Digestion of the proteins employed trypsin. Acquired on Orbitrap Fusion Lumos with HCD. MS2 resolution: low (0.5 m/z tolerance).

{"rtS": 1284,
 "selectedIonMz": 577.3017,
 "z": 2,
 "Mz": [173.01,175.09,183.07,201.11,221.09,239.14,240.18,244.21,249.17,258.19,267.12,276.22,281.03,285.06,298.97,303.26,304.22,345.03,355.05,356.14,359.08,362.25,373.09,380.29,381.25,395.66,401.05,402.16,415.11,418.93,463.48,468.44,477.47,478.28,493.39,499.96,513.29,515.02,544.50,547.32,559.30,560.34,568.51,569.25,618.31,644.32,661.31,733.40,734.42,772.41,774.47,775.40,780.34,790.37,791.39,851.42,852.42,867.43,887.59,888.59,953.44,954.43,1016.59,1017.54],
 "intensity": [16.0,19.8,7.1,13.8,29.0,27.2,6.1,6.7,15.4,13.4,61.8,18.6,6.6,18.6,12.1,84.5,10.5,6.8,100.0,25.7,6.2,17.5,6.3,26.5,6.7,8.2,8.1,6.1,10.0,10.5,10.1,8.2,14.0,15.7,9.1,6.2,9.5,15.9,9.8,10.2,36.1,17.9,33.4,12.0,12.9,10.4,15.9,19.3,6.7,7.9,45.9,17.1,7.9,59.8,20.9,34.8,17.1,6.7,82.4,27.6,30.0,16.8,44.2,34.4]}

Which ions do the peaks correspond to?
175.09: y1
239.14: a2
249.17: b2-H2O
267.12: b2
303.26: y2
362.25: b3-H2O
380.29: b3
381.25: b3 isotope
493.39: b4
499.96: y8-H2O^2+
547.32: y4
568.51: parent-H2O^2+
644.32: y5-NH3
661.31: y5
774.47: y6
775.40: y6 isotope
851.42: b7
852.42: b7 isotope
887.59: y7
888.59: y7 isotope
1016.59: y8
1017.54: y8 isotope

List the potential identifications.
1. HEILNEDKR 99%

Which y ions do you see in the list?
y1, y2, y4, y5, y6, y7 and y8.

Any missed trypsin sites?
1, after K8.

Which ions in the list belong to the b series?
b2, b3, b4 and b7.

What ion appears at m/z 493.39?
m/z 493.39 is due to b4, that is, the first 4 residues (HEIL), charge 1+.